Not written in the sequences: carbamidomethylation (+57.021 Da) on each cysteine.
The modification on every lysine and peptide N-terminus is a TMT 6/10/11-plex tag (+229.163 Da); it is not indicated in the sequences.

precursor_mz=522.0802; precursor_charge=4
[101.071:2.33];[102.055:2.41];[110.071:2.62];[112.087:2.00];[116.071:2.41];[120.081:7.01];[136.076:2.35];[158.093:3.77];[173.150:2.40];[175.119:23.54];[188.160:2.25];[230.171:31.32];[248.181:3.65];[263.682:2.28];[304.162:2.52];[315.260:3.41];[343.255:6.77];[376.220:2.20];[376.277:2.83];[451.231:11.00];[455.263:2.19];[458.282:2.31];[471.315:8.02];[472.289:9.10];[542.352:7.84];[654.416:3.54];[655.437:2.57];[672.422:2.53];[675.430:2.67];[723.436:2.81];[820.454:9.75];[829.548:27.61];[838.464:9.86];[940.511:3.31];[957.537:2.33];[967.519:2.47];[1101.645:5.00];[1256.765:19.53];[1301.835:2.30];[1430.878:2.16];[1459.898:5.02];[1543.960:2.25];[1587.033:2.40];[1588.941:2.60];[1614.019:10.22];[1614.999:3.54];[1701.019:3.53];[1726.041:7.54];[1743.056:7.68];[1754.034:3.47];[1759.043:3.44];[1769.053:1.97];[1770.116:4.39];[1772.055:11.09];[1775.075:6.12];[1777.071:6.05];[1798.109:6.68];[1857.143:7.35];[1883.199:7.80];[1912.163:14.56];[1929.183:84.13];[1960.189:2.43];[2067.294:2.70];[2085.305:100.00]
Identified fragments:
ion	m/z
y1 +R	175.119
y4 +PSL	472.289
y5 +K	829.548
y7 +KD	1301.835
y8 +E	1430.878
y9 +L	1543.960
y10 +A	1614.999
y11 +Q	1743.056
b1 +L	343.255
b2 +Q	471.315
b3 +A	542.352
b4 +L	655.437
b7 +EKD	1256.765
b8 +K	1614.019
b10 +PS	1798.109
y1-NH3	158.093
y4-NH3	455.263
y11-NH3	1726.041
a1	315.260
a10	1770.116
p	2085.305
imm(Q)	101.071
imm(E)	102.055
imm(R-NH3)	112.087
tag ion	230.171
Best match: LQALEKDKPSLR [confident, 99%]
Calculated mass: 2084.2926 Da
Share of listed intensity explained: 54%
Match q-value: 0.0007
Observed mass: 2084.292 Da

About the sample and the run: Species: Homo sapiens. Sample details: strain: iPSC line with NKX2-1 GFP and SFTPC tdTomato reporters; material: iPSC-derived alveolar epithelial type 2 cells; genotype: doxycycline-inducible KRAS G12D in AAVS1; extract: whole proteome; tmt mix: doxycycline vs vehicle. Proteins were digested with trypsin. The peptides were measured on Q Exactive HF-X. Where isotope peaks gave a fragment's charge, it was converted to its singly charged m/z.